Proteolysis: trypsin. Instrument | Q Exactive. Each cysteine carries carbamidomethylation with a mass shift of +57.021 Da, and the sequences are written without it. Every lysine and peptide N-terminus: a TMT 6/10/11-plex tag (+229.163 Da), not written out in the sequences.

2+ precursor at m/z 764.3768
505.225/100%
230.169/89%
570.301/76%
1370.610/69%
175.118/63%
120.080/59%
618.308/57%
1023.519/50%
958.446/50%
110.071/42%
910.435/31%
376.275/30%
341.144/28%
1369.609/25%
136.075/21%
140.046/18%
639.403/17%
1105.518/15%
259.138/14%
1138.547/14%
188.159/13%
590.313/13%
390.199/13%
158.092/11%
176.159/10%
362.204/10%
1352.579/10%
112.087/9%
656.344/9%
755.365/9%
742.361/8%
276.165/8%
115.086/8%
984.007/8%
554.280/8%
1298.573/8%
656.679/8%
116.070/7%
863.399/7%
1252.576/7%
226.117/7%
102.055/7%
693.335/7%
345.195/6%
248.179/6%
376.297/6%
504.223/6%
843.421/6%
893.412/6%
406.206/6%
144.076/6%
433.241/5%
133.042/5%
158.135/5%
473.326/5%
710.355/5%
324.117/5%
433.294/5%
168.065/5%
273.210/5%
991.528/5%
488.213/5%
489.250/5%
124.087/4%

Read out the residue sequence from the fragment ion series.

With a charge of 2+, the precursor at m/z 764.3768 amounts to 1526.739 Da as a neutral molecule.

y-ion ladder, read starting at the C-terminus, from H2O plus a proton (19.018):
y1 175.118: +156.100 = R
y2 276.165: +101.047 = T
y4 570.301: +294.136 = a mass that would fit F + F
y(n) 910.435: +340.134 = a gap that this step does not resolve
y(n) 1023.519: +113.084 = L/I
y(n) 1138.547: +115.028 = D
Interval from the last y ion to the full peptide (MH+): 389.20 = C(+57.02) with the terminal +229.16

b ions: N-terminus first, starting mass one proton (1.007):
b1 390.199: +389.192 = C(+57.02) with the terminal +229.16
b2 505.225: +115.026 = D
b3 618.308: +113.083 = L/I
b5 843.421: +225.113 = possibly P + Q (order not shown)
b6 958.446: +115.025 = D
b7 1105.518: +147.072 = F
b8 1252.576: +147.058 = F
Delta mass, final b ion to full peptide (MH+ minus water): 257.16 = possibly R + T (order not shown)

Combined: CDL{225.113}DFFTR. These steps give only the mass of each gap. Any L could be I.

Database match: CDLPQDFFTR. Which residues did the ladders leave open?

Gap 225.113 -> PQ (225.111)
Whole peptide: calculated 1526.739 Da, measured 1526.739.

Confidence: 0.99
Peaks accounted for: 112.087 [R-NH3 immonium]; 120.080 [F immonium]; 133.042 [C(cam) immonium]; 158.092 [y1-NH3]; 175.118 [y1]; 226.117 [int. PQ]; 230.169 [intact tag]; 259.138 [y2-NH3]; 276.165 [y2]; 341.144 [int. PQD]; 362.204 [a1]; 390.199 [b1]; 406.206 [y3-NH3]; 488.213 [int. PQDF]; 505.225 [b2]; 570.301 [y4]; 590.313 [a3]; 618.308 [b3]; 755.365 [precursor-H2O^2]; 843.421 [b5]; 893.412 [y7-NH3]; 910.435 [y7]; 958.446 [b6]; 1023.519 [y8]; 1105.518 [b7]; 1138.547 [y9]; 1252.576 [b8]